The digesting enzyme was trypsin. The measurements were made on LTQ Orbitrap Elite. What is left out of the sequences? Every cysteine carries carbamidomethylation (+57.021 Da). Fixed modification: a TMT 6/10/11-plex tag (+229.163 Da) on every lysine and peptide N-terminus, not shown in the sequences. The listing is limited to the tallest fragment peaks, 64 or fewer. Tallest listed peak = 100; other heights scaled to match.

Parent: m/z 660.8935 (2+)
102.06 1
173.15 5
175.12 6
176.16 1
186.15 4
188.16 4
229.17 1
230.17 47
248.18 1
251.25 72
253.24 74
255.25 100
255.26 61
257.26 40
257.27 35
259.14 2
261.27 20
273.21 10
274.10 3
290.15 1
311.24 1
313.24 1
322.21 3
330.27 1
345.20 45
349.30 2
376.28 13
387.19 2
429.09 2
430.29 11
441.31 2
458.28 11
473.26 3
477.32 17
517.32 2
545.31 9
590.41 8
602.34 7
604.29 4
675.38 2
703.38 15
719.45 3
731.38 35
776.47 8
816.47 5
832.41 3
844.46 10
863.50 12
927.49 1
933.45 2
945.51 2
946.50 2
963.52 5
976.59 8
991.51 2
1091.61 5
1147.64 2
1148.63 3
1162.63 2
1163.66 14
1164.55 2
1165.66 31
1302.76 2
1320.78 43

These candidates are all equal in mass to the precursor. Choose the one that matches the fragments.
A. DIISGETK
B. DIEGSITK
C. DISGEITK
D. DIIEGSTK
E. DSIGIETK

C = DISGEITK.

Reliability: 99%
Annotated peaks: 376.28 is y(1); 477.32 is y(2); 590.41 is y(3); 719.45 is y(4); 776.47 is y(5); 863.50 is y(6); 976.59 is y(7); 345.20 is b(1); 458.28 is b(2); 545.31 is b(3); 602.34 is b(4); 731.38 is b(5); 844.46 is b(6); 945.51 is b(7); 927.49 is b(7)-H2O; 430.29 is a(2); 517.32 is a(3); 703.38 is a(5); 816.47 is a(6); 1320.78 is p; 274.10 is internal SGE; 387.19 is internal ISGE; 102.06 is Imm-E; 230.17 is whole tag